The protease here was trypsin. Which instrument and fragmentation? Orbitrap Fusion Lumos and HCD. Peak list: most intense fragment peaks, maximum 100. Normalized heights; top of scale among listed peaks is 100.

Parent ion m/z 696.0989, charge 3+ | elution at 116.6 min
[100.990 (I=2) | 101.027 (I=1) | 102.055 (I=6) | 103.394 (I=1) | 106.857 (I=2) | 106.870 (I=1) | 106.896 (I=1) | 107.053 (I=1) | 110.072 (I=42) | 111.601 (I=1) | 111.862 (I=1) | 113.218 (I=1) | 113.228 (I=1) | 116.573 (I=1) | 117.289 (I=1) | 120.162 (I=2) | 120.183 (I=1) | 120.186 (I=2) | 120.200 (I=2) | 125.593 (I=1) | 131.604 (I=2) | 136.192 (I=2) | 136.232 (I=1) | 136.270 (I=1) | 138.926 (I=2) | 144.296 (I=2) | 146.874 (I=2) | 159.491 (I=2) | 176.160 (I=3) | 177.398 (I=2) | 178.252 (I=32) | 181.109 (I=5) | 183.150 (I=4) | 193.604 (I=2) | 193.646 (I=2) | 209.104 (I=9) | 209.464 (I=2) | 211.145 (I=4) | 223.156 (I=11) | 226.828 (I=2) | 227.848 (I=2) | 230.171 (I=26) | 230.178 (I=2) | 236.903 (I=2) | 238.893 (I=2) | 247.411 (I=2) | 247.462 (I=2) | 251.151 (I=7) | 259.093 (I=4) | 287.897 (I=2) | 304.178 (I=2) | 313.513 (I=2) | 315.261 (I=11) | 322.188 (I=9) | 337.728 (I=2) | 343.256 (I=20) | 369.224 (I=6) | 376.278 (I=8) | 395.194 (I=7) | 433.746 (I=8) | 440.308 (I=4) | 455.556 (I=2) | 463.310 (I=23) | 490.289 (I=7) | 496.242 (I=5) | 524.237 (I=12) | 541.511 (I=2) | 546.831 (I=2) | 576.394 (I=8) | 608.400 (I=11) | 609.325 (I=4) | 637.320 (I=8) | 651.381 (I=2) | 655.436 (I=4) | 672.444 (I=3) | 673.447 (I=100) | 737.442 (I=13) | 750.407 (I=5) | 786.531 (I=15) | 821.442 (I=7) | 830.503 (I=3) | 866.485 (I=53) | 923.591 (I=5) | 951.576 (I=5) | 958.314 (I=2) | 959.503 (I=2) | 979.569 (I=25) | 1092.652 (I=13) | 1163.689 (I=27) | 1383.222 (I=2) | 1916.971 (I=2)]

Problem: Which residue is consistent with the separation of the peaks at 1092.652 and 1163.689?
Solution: Delta = 71.037; match: alanine (A) (residue mass 71.037).

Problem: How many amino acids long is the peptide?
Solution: It contains 15 residues.

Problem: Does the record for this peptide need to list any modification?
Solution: Yes. Modification entry: a TMT 6/10/11-plex tag on the N-terminus and a TMT 6/10/11-plex tag on K15.

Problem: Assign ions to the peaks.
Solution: 376.278 (y1+); 463.310 (y2+); 576.394 (y3+); 673.447 (y4+); 786.531 (y5+); 923.591 (y6+); 343.256 (b1+); 440.308 (b2+); 608.400 (b4+); 737.442 (b5+); 866.485 (b6+); 979.569 (b7+); 1092.652 (b8+); 1163.689 (b9+); 223.156 (y2-H2O++); 655.436 (y4-H2O+); 315.261 (a1+); 951.576 (a7+); 181.109 (internal AH-CO); 183.150 (internal LP-CO); 209.104 (internal AH); 211.145 (internal LP); 251.151 (internal HL); 259.093 (internal EE); 322.188 (internal IAH); 395.194 (internal PPAE); 524.237 (internal PPAEE); 637.320 (internal PPAEEI); 102.055 (E immonium); 110.072 (H immonium); 230.171 (tag ion)

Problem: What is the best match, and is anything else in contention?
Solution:
* [+229.1629]-LPPAEEIIAHLPLSK[+229.1629] - 99%

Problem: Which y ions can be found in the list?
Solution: y1, y2, y3, y4, y5 and y6.